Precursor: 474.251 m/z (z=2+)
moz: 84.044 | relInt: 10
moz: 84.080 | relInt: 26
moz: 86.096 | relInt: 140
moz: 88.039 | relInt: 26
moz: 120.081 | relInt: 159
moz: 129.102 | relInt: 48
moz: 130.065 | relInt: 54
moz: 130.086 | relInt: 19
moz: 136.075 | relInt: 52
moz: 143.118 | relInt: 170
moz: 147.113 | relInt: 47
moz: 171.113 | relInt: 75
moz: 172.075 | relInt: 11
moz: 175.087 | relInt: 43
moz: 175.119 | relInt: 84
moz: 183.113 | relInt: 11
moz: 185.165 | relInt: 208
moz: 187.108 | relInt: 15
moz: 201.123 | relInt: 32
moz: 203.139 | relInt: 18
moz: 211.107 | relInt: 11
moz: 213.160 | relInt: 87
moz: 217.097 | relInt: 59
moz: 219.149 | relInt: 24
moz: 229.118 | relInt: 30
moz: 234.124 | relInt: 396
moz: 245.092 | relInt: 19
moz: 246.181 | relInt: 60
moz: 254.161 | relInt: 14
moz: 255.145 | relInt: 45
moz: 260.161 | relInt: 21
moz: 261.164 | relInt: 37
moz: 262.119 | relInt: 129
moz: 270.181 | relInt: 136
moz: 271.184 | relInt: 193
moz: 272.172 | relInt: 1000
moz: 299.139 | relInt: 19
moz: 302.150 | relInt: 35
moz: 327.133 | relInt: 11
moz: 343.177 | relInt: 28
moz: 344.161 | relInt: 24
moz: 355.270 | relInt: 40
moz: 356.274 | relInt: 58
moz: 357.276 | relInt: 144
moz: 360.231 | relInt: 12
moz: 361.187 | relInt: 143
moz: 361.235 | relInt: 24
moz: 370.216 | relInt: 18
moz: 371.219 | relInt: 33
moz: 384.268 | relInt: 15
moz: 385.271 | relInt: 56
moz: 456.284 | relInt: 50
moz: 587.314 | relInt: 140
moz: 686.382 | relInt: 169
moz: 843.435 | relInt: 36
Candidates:
1) NFVISDPR (99%)
Formula: C42H66N12O13; Share of listed intensity explained: 63%; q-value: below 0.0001; Stretches of unproven order: N1-F2, I4-D6
Peak annotations:
272.172 → y2
234.124 → a2
185.165 → internal VI-CO
686.382 → y6
120.081 → imm F
361.187 → b3
587.314 → y5
86.096 → imm L/I
262.119 → b2
213.160 → internal VI
175.119 → y1
255.145 → y2-NH3
201.123 → internal IS
343.177 → b3-H2O
88.039 → imm D
344.161 → b3-NH3
245.092 → b2-NH3
254.161 → y2-H2O
183.113 → internal IS-H2O

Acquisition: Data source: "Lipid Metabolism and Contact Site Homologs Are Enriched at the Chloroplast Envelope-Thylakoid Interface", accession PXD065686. The sample analysed here came from Lathyrus oleraceus. The sample: material: chloroplast membrane fraction; extract: sucrose gradient membrane fraction, in-gel tryptic digest. Proteins were subjected to digestion with trypsin. These spectra were measured on Orbitrap Eclipse.